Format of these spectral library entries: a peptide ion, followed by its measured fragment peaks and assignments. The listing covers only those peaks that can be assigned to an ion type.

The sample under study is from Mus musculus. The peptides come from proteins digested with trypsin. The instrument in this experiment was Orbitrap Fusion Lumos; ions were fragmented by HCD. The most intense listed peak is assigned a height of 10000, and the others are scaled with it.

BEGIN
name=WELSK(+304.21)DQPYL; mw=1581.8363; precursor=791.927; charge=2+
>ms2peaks
136.08(4678) [imm(Y)]
159.09(9232) [imm(W)]
288.13(3828) [a2]
295.17(9991) [y2]
305.21(4376) [cleaved tag]
316.13(9117) [b2]
392.22(10000) [y3]
502.27(1604) [y4-18]
523.78(1061) [b6-17(2+)]
615.42(952) [int. LSK(+304.21)-18]
633.43(1268) [int. LSK(+304.21)]
635.37(6147) [int. SK(+304.21)D]
676.40(2252) [int. K(+304.21)DQ]
748.45(5062) [int. LSK(+304.21)D]
763.43(5437) [int. SK(+304.21)DQ]
948.55(1669) [b5]
1063.58(7299) [b6]
1154.64(1590) [y7]
1163.64(1623) [a7]
1191.63(4537) [b7]
1267.72(985) [y8]
END
Probability correct: 99%

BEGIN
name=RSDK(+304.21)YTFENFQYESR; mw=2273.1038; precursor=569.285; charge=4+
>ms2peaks
101.07(429) [imm(Q)]
102.05(1008) [imm(E)]
120.08(10000) [imm(F)]
136.08(2595) [imm(Y)]
158.09(636) [y1-17]
175.12(1362) [y1]
221.13(605) [int. TF-28]
245.12(1022) [y2-17]
249.12(743) [int. TF]
262.15(4062) [y2]
276.13(432) [int. FQ]
277.12(586) [int. FE]
305.21(856) [cleaved tag]
332.66(704) [y5-18(2+)]
359.17(1421) [b3]
373.18(764) [y3-18]
391.19(2551) [y3]
396.24(1642) [b4(2+)]
477.77(2817) [b5(2+)]
519.29(2341) [b6-18(2+)]
528.29(4055) [b6(2+)]
531.61(510) [b10(3+)]
554.26(8350) [y4]
601.83(3447) [b7(2+)]
664.31(818) [y5-18]
665.29(2338) [y5-17]
666.35(4138) [b8(2+)]
682.32(2939) [y5]
714.86(1023) [b9-17(2+)]
723.37(5933) [b9(2+)]
796.91(1348) [b10(2+)]
829.39(1064) [y6]
943.43(428) [y7]
END
Probability correct: 99%